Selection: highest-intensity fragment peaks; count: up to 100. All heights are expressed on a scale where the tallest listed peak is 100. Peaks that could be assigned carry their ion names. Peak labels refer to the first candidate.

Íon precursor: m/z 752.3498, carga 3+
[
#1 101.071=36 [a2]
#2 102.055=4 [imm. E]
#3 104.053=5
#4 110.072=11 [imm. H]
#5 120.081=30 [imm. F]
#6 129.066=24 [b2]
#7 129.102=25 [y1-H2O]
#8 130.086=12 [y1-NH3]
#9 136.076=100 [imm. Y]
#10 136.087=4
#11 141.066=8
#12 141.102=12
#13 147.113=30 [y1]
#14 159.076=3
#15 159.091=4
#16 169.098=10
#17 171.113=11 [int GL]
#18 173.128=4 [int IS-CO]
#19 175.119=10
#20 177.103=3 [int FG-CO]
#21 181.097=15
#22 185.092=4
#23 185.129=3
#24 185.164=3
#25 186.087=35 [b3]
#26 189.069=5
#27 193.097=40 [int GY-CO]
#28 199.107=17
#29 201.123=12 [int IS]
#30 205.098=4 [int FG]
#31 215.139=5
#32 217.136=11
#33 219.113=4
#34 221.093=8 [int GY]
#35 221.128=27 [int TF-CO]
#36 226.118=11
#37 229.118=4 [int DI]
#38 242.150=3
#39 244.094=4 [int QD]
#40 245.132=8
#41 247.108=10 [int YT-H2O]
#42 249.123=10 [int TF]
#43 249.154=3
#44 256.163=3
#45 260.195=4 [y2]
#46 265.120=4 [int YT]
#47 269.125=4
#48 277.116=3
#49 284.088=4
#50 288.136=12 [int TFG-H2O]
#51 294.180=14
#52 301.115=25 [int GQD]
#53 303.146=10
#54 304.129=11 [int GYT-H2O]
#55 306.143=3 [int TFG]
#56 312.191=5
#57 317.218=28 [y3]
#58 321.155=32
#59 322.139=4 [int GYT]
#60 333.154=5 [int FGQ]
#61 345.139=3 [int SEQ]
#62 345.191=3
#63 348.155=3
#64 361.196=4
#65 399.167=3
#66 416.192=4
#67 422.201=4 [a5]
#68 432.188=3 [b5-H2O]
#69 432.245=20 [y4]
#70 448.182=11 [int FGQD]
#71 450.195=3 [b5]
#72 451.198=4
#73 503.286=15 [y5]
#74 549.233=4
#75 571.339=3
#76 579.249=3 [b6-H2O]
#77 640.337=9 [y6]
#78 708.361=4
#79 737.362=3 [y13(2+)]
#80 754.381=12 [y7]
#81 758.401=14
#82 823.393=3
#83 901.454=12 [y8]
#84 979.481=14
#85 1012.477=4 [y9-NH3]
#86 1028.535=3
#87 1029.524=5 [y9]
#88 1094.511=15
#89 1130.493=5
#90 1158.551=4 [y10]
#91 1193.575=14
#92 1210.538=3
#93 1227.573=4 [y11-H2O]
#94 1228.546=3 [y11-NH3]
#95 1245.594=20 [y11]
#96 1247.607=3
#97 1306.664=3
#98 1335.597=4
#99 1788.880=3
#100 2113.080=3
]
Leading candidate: GAGYTFGQDISEQFNHAN(deam)GLK
Confidence: almost certain
Lower-ranked matches: n/a
Chemical formula: C99H143N27O34; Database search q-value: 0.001

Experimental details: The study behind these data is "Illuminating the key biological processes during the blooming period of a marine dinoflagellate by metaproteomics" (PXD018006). Species: Prorocentrum donghaiense. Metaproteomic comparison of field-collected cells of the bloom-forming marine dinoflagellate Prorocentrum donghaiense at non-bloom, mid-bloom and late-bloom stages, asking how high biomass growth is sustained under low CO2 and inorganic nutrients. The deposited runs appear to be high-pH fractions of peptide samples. Digest: trypsin. Acquisition details: instrument Q Exactive HF, fragmentation HCD.